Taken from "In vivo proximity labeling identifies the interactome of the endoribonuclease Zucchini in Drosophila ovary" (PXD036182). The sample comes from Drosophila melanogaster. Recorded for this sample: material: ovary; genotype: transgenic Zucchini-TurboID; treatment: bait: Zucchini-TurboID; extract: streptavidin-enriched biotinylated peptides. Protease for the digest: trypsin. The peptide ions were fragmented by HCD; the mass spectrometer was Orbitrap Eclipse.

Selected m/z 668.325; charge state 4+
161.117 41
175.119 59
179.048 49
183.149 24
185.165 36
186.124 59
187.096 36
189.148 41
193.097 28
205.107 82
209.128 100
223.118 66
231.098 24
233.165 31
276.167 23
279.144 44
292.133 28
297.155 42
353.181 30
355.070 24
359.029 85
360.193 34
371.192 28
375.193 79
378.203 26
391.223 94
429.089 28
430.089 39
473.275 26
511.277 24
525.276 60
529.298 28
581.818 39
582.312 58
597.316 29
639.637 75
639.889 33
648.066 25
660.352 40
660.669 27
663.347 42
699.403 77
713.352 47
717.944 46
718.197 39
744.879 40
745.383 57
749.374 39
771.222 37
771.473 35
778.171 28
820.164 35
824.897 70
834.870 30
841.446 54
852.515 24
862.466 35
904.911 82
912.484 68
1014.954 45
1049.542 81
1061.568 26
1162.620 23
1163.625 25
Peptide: K[+57.0215]ITELGYC[+57.0215]C[+57.0215]YYIHAKMAQAHR, 65%; else [+57.0215]-KITELGYC[+57.0215]C[+57.0215]YYIHAKMAQAHR, 25%
The fragments leave the site open.
Source protein: ATP-dependent RNA helicase me31b (me31B, P23128)
Residues: 314-334
Taxon: Drosophila melanogaster
Explained peaks, assuming the first: y1 at 175.12; y4 at 511.28; y5 at 582.31; y6 at 713.35; y7 at 841.45; y8 at 912.48; y9 at 1049.54; y9++ at 525.28; y10 at 1162.62; y10++ at 581.82; y11++ at 663.35; y12++ at 744.88; y13++ at 824.90; y14++ at 904.91; y16++ at 1014.95; b4 at 529.30; b6 at 699.40; b7 at 862.47; y12++ M+1 at 745.38; y10 M+1 at 1163.63